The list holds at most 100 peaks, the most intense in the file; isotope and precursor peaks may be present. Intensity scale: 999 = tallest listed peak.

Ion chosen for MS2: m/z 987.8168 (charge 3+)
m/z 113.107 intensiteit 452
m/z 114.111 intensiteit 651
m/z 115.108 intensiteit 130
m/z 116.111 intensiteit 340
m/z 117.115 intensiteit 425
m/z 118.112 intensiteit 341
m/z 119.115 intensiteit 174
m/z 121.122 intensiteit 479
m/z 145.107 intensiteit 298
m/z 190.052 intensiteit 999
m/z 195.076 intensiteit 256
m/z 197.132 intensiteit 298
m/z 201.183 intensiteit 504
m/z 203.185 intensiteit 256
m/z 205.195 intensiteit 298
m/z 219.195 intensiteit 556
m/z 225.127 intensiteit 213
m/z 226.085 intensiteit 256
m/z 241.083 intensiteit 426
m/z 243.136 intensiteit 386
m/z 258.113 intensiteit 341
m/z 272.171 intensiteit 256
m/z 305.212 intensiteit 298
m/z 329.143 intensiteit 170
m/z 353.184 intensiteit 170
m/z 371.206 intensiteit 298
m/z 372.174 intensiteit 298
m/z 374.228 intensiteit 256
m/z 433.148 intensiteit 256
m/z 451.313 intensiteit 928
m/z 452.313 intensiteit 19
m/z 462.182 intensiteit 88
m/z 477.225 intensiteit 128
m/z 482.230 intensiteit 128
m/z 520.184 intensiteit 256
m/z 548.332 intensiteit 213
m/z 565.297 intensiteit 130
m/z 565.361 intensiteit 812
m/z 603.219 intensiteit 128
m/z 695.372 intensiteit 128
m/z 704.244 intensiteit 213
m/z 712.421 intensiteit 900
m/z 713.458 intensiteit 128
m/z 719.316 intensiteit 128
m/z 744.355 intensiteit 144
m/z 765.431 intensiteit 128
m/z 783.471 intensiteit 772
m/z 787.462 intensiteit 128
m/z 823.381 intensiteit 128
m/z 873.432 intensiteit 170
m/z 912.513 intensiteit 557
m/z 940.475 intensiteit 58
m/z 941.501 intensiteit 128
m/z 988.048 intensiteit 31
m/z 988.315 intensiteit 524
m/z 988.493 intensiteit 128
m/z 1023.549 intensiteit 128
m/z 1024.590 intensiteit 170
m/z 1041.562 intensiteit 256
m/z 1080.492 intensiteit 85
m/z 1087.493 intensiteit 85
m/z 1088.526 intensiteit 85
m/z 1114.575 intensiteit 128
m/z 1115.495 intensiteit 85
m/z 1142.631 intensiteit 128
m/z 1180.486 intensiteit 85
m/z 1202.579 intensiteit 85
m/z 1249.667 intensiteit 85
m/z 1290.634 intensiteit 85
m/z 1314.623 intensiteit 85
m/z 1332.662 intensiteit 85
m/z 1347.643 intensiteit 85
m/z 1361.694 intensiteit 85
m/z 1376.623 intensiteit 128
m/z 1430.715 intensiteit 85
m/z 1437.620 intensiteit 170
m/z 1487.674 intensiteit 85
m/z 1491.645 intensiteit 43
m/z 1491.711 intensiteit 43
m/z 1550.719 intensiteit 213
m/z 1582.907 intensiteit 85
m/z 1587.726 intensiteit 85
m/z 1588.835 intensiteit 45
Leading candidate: [+42.0106]-M[+15.9949]ENSTTTISREELEELQEAFNK[+304.2054], probability 0.90
Modified residues: acetylation on the N-terminus, oxidation on M1 and an iTRAQ 8-plex tag on K22
Monoisotopic mass: 2960.4228 Da
Precursor error: +2.0 ppm
Matched intensity: 48%
Bonds covered: 9 of 21
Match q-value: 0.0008
Protein match: Plastin-1 (PLS1, Q14651)
Taxon: Homo sapiens
Precursor neutral mass: 2960.429 Da
Peak labels:
| m/z | ion |
|---|---|
| 113.11 | tag reporter |
| 114.11 | tag reporter |
| 115.11 | tag reporter |
| 116.11 | tag reporter |
| 117.12 | tag reporter |
| 118.11 | tag reporter |
| 119.12 | tag reporter |
| 121.12 | tag reporter |
| 190.05 | b1 |
| 305.21 | whole tag |
| 433.15 | b3 |
| 451.31 | y1 |
| 452.31 | y1 isotope |
| 548.33 | y2-NH3 |
| 565.36 | y2 |
| 603.22 | b5-H2O |
| 704.24 | b6-H2O |
| 712.42 | y3 |
| 719.32 | b12++ |
| 783.47 | y4 |
| 912.51 | y5 |
| 1023.55 | y6-NH3 |
| 1437.62 | b12 |
| 1550.72 | b13 |

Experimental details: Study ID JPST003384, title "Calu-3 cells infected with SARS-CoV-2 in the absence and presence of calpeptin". The material is from Homo sapiens. Sample details: strain: Calu-3; material: cells. Digested with trypsin. Run on TripleTOF 5600.